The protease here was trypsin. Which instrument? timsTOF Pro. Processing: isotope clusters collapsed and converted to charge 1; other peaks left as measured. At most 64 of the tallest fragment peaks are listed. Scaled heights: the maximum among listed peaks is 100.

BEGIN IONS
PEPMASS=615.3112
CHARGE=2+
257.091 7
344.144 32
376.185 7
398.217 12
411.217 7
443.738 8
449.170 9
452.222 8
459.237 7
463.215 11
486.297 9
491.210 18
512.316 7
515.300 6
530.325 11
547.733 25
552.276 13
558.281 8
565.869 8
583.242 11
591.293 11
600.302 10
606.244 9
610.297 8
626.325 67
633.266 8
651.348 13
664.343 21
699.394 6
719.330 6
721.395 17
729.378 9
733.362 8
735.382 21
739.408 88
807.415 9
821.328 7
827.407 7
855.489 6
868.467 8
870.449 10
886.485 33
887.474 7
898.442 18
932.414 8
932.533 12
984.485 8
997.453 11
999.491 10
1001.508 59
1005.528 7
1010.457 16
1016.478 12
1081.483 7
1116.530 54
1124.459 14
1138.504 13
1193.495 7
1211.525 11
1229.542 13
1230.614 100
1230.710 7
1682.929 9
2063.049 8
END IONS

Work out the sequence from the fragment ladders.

With a charge of 2+, the precursor at m/z 615.3112 amounts to 1228.608 Da as a neutral molecule.

y ladder (C-terminus first), start = water + proton (19.018):
y(n) 398.217: +379.199 = a gap, not read here
y(n) 626.325: +228.108 = tentatively D + L/I, or E + V, or M + P, order unknown
y(n) 739.408: +113.083 = L/I
y(n) 886.485: +147.077 = F
y(n) 1001.508: +115.023 = D
y(n) 1116.530: +115.022 = D
From the last y ion up to MH+: 113.09 = L/I

The b series is read from the N-terminus and starts from a proton (1.007):
b(n) 344.144: +343.137 = a gap, not read here
b(n) 491.210: +147.066 = F
b(n) 719.330: +228.120 = tentatively D + L/I, or E + V, order unknown

Across the two ladders, b 719.330 to the complement of y 626.325: 115.03 = D
Across the two ladders, b 719.330 to the complement of y 398.217: 113.08 = L/I

Putting the steps together: LDDFLDL<gap 379.199>. This is not a full sequence. Any L could be I.

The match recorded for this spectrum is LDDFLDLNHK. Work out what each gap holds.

379.199 = NHK (calculated 379.197)
Peptide mass: 1228.609 Da (calculated).

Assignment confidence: 0.99
Fragment annotation:
- 344.144: b3
- 376.185: int(DFL)
- 398.217: y3
- 443.738: y7 2+
- 463.215: a4
- 491.210: b4
- 626.325: y5
- 719.330: b6
- 721.395: y6-H2O
- 739.408: y6
- 868.467: y7-H2O
- 886.485: y7
- 984.485: y8-NH3
- 1001.508: y8
- 1116.530: y9